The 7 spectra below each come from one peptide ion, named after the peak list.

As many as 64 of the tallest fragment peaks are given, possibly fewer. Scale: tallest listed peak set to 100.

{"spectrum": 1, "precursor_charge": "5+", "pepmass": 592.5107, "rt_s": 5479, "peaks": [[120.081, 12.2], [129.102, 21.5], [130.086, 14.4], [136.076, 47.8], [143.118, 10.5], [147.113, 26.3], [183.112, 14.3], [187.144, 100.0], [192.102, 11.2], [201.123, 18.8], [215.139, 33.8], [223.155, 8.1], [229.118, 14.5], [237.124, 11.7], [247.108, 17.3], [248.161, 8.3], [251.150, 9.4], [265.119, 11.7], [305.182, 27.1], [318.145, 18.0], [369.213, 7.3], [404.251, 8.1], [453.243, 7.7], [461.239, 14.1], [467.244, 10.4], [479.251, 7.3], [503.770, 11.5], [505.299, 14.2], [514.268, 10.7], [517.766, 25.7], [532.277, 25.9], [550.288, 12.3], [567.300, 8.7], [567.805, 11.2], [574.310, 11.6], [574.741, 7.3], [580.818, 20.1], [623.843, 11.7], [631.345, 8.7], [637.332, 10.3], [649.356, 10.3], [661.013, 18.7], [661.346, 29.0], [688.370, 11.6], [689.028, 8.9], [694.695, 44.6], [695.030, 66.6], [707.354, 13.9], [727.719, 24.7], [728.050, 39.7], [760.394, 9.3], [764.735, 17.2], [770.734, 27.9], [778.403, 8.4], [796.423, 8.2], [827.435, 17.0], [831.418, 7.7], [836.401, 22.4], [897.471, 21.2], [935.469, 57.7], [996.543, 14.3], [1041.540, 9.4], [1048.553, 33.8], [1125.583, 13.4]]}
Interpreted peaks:
| m/z | ion |
|---|---|
| 147.113 | y1 |
| 248.161 | y2 |
| 305.182 | y3 |
| 404.251 | y4 |
| 505.299 | y5 |
| 707.354 | y7 |
| 836.401 | y8 |
| 935.469 | y9 |
| 1048.553 | y10 |
| 637.332 | y17^3 |
| 661.013 | y18^3 |
| 1041.540 | y19^2 |
| 694.695 | y19^3 |
| 727.719 | y20^3 |
| 770.734 | y21^3 |
| 827.435 | y23^3 |
| 215.139 | b2 |
| 479.251 | b4 |
| 550.288 | b5 |
| 649.356 | b6 |
| 778.403 | b7 |
| 129.102 | y1-H2O |
| 130.086 | y1-NH3 |
| 461.239 | b4-H2O |
| 532.277 | b5-H2O |
| 631.345 | b6-H2O |
| 760.394 | b7-H2O |
| 187.144 | a2 |
| 183.112 | internal VT-H2O |
| 201.123 | internal VT |
| 223.155 | internal HI-CO |
| 229.118 | internal VE |
| 237.124 | internal YT-CO |
| 247.108 | internal YT-H2O |
| 251.150 | internal HI |
| 265.119 | internal YT |
| 120.081 | imm F |
| 136.076 | imm Y |
| 661.346 | y18^3 iso1 |
| 695.030 | y19^3 iso1 |
| 728.050 | y20^3 iso1 |
Peptide call: TIYTAVEVTAGNRLFHHIVESDTVGTK
Assignment confidence: 99%
Mass error: -2.6 ppm

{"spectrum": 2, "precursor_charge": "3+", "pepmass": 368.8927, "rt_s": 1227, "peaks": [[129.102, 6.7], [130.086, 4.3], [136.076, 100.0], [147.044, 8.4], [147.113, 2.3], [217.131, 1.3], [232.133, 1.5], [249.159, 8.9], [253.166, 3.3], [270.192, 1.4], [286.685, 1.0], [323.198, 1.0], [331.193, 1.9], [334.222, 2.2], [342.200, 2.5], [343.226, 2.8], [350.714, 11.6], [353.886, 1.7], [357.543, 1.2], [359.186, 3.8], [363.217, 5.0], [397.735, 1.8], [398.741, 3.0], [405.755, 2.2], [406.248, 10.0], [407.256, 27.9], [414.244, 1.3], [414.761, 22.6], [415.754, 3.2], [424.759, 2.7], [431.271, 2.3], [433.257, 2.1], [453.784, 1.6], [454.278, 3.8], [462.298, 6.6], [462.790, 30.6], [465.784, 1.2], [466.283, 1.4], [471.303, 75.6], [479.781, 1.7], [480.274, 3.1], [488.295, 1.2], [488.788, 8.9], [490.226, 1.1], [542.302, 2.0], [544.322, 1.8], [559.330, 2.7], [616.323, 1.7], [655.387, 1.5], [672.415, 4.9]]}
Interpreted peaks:
| m/z | ion |
|---|---|
| 147.113 | y1 |
| 431.271 | y3 |
| 559.330 | y4 |
| 672.415 | y5 |
| 414.761 | y6^2 |
| 471.303 | y7^2 |
| 433.257 | b3 |
| 217.131 | b3^2 |
| 415.754 | b6^2 |
| 479.781 | b7^2 |
| 129.102 | y1-H2O |
| 130.086 | y1-NH3 |
| 414.244 | y3-NH3 |
| 542.302 | y4-NH3 |
| 655.387 | y5-NH3 |
| 406.248 | y6-NH3^2 |
| 462.790 | y7-NH3^2 |
| 249.159 | a2 |
| 363.217 | parent-NH3^3 |
| 270.192 | internal IR |
| 136.076 | imm Y |
Peptide call: YIRIQRQK
Assignment confidence: 99%
Mass error: -0.1 ppm

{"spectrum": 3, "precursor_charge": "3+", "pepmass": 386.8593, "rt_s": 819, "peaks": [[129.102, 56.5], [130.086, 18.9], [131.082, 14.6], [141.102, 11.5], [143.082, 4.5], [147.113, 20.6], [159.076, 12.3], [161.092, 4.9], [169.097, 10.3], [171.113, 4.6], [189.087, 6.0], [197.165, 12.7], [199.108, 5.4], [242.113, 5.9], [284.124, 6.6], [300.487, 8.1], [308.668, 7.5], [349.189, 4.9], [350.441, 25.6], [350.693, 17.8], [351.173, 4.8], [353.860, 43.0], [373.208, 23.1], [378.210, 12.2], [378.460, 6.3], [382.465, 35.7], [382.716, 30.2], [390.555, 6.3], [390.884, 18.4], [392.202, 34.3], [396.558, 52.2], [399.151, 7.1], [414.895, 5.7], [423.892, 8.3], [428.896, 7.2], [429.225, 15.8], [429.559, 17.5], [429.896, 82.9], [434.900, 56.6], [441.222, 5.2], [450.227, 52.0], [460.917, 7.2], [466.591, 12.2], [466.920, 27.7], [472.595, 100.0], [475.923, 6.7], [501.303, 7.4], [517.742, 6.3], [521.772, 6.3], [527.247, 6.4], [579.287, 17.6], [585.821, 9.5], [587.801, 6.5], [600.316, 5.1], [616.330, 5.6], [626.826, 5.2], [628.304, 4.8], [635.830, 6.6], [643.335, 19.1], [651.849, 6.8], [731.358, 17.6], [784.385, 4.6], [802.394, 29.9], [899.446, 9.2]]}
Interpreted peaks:
| m/z | ion |
|---|---|
| 147.113 | y1 |
| 373.208 | y3 |
| 501.303 | y4 |
| 616.330 | y5 |
| 308.668 | y5^2 |
| 731.358 | y6 |
| 802.394 | y7 |
| 899.446 | y8 |
| 450.227 | y8^2 |
| 300.487 | y8^3 |
| 159.076 | b2 |
| 129.102 | y1-H2O |
| 130.086 | y1-NH3 |
| 784.385 | y7-H2O |
| 441.222 | y8-H2O^2 |
| 242.113 | b3-H2O |
| 131.082 | a2 |
| 284.124 | internal PAD |
| 399.151 | internal PADD |
| 527.247 | internal PADDK |
Peptide call: ASTPADDKPEK
Assignment confidence: 99%
Mass error: -0.3 ppm

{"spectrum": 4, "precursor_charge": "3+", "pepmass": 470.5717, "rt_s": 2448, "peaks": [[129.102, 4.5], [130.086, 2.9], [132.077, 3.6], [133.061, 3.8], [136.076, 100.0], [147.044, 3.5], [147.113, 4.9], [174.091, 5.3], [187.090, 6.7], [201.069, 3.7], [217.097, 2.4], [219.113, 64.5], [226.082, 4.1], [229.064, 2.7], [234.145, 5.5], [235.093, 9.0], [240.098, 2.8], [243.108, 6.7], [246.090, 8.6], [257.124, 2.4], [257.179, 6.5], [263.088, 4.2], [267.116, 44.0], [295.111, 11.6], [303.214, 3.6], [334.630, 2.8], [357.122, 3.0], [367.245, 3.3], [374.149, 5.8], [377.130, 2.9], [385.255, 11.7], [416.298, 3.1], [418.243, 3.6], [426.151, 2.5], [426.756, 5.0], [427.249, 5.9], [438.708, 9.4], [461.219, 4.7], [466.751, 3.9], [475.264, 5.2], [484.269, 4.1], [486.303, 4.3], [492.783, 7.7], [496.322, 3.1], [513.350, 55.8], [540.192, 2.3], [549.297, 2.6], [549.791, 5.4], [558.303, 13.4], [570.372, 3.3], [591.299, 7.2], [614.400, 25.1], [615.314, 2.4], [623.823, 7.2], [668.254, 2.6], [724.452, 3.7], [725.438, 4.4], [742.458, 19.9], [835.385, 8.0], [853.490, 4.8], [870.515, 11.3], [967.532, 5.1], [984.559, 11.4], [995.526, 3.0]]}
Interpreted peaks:
| m/z | ion |
|---|---|
| 147.113 | y1 |
| 303.214 | y2 |
| 416.298 | y3 |
| 513.350 | y4 |
| 257.179 | y4^2 |
| 614.400 | y5 |
| 742.458 | y6 |
| 870.515 | y7 |
| 984.559 | y8 |
| 492.783 | y8^2 |
| 558.303 | y9^2 |
| 623.823 | y10^2 |
| 295.111 | b2 |
| 426.151 | b3 |
| 540.192 | b4 |
| 668.254 | b5 |
| 129.102 | y1-H2O |
| 130.086 | y1-NH3 |
| 496.322 | y4-NH3 |
| 724.452 | y6-H2O |
| 853.490 | y7-NH3 |
| 426.756 | y7-H2O^2 |
| 427.249 | y7-NH3^2 |
| 967.532 | y8-NH3 |
| 484.269 | y8-NH3^2 |
| 549.297 | y9-H2O^2 |
| 549.791 | y9-NH3^2 |
| 615.314 | y10-NH3^2 |
| 267.116 | a2 |
| 235.093 | internal MM-CO |
| 243.108 | internal NQ |
| 246.090 | internal MN |
| 257.124 | internal QQ |
| 263.088 | internal MM |
| 367.245 | internal PLR |
| 374.149 | internal MNQ |
| 377.130 | internal MMN |
| 136.076 | imm Y |
Peptide call: YMMNQQTPLRK
Assignment confidence: 99%
Mass error: -1.6 ppm

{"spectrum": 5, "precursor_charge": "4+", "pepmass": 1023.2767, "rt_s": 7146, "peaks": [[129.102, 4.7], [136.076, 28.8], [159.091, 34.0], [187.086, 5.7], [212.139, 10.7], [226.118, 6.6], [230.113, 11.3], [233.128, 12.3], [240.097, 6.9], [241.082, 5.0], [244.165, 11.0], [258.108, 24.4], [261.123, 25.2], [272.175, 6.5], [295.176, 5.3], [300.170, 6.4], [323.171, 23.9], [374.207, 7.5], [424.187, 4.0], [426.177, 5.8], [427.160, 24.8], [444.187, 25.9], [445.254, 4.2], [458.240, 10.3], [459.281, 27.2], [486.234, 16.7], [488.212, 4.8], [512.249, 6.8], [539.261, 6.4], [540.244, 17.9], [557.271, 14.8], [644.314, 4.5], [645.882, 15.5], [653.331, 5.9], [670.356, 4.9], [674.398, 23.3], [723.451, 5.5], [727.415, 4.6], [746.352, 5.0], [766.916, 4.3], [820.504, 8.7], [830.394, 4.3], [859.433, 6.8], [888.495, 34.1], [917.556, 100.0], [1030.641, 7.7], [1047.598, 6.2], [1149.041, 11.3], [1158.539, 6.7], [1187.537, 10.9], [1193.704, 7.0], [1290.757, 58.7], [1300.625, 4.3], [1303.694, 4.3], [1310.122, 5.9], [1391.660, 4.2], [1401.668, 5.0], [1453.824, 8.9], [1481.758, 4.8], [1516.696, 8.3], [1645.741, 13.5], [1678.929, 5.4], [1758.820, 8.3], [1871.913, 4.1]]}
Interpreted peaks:
| m/z | ion |
|---|---|
| 244.165 | y2 |
| 723.451 | y6 |
| 820.504 | y7 |
| 917.556 | y8 |
| 459.281 | y8^2 |
| 1030.641 | y9 |
| 1193.704 | y10 |
| 1290.757 | y11 |
| 645.882 | y11^2 |
| 1453.824 | y12 |
| 727.415 | y12^2 |
| 1678.929 | y14 |
| 888.495 | y15^2 |
| 1481.758 | y24^2 |
| 258.108 | b2 |
| 444.187 | b3 |
| 557.271 | b4 |
| 670.356 | b5 |
| 129.102 | y1-H2O |
| 240.097 | b2-H2O |
| 241.082 | b2-NH3 |
| 426.177 | b3-H2O |
| 427.160 | b3-NH3 |
| 539.261 | b4-H2O |
| 540.244 | b4-NH3 |
| 653.331 | b5-NH3 |
| 1149.041 | b18-H2O^2 |
| 1310.122 | b21-H2O^2 |
| 1391.660 | b22-H2O^2 |
| 230.113 | a2 |
| 226.118 | internal PQ |
| 233.128 | internal YP-CO |
| 261.123 | internal YP |
| 272.175 | internal WL-CO |
| 300.170 | internal WL |
| 323.171 | internal PPQ |
| 374.207 | internal PYI |
| 424.187 | internal YPY |
| 445.254 | internal IPPH |
| 486.234 | internal PPQY |
| 488.212 | internal PNFE |
| 674.398 | internal PPHITK |
| 746.352 | internal PPQYPY |
| 136.076 | imm Y |
| 159.091 | imm W |
Peptide call: QEWLIEDTIGNWWRPNFEPPQYPYIPPHITKPK
Assignment confidence: 90%
Mass error: +4.9 ppm

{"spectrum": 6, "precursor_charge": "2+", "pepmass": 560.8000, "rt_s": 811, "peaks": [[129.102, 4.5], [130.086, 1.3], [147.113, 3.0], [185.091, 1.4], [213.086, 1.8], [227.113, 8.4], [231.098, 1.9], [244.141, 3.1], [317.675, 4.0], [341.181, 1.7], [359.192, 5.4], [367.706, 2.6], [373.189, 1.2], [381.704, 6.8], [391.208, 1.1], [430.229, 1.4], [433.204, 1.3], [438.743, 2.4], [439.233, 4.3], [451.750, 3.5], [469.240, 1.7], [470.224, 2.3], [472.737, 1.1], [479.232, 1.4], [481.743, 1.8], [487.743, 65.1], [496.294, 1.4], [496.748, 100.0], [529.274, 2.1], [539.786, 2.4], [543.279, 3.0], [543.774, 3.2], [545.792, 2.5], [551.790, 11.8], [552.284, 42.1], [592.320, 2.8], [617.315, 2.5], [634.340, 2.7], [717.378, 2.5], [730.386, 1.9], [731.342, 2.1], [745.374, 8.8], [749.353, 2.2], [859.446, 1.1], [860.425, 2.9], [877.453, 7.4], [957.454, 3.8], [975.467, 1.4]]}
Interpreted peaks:
| m/z | ion |
|---|---|
| 147.113 | y1 |
| 359.192 | y3 |
| 730.386 | y6 |
| 877.453 | y7 |
| 439.233 | y7^2 |
| 244.141 | b2 |
| 391.208 | b3 |
| 634.340 | b5 |
| 317.675 | b5^2 |
| 381.704 | b6^2 |
| 859.446 | b7 |
| 430.229 | b7^2 |
| 487.743 | b8^2 |
| 129.102 | y1-H2O |
| 130.086 | y1-NH3 |
| 341.181 | y3-H2O |
| 469.240 | y4-H2O |
| 470.224 | y4-NH3 |
| 860.425 | y7-NH3 |
| 227.113 | b2-NH3 |
| 617.315 | b5-NH3 |
| 745.374 | b6-NH3 |
| 373.189 | b6-NH3^2 |
| 957.454 | b8-NH3 |
| 479.232 | b8-NH3^2 |
| 551.790 | parent-H2O^2 |
| 552.284 | parent-NH3^2 |
| 185.091 | internal PD-CO |
| 213.086 | internal PD |
Peptide call: SRFSRQPDK
Assignment confidence: 90%
Mass error: +6.2 ppm

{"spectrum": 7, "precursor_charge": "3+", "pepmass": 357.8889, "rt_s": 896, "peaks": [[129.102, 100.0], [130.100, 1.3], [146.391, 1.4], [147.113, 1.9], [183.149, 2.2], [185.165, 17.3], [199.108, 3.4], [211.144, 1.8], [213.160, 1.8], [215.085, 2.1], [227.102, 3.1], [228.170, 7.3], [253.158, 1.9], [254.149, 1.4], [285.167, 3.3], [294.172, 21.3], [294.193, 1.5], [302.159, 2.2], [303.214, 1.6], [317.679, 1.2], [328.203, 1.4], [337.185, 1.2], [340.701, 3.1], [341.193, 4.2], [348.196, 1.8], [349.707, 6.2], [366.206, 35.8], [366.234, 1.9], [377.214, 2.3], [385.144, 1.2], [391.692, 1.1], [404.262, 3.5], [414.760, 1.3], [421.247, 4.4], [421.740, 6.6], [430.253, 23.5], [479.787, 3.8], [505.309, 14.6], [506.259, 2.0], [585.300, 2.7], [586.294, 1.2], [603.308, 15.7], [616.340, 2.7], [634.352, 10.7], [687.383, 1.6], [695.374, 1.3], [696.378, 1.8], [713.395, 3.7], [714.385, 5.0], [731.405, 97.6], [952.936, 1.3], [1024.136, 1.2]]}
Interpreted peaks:
| m/z | ion |
|---|---|
| 147.113 | y1 |
| 303.214 | y2 |
| 404.262 | y3 |
| 505.309 | y4 |
| 253.158 | y4^2 |
| 634.352 | y5 |
| 317.679 | y5^2 |
| 731.405 | y6 |
| 366.206 | y6^2 |
| 430.253 | y7^2 |
| 479.787 | y8^2 |
| 213.160 | b2 |
| 129.102 | y1-H2O |
| 616.340 | y5-H2O |
| 713.395 | y6-H2O |
| 714.385 | y6-NH3 |
| 421.247 | y7-H2O^2 |
| 421.740 | y7-NH3^2 |
| 211.144 | b4-NH3^2 |
| 185.165 | a2 |
| 199.108 | internal PE-CO |
| 227.102 | internal PE |
| 228.170 | internal VK |
| 585.300 | internal PETTR |
Peptide call: LVKPETTRK
Assignment confidence: 99%
Mass error: +0.1 ppm

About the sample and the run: This sample is of Trichoplusia ni origin. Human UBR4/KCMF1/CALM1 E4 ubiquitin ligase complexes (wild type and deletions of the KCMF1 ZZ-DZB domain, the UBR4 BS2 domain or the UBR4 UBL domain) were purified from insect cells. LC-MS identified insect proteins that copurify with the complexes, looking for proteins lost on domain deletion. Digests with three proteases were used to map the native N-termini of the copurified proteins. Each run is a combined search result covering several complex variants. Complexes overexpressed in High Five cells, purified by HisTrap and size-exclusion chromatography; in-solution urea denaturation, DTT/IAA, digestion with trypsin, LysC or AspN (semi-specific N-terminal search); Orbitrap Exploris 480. Enzyme: trypsin. Run on Orbitrap Exploris 480, fragmented with HCD.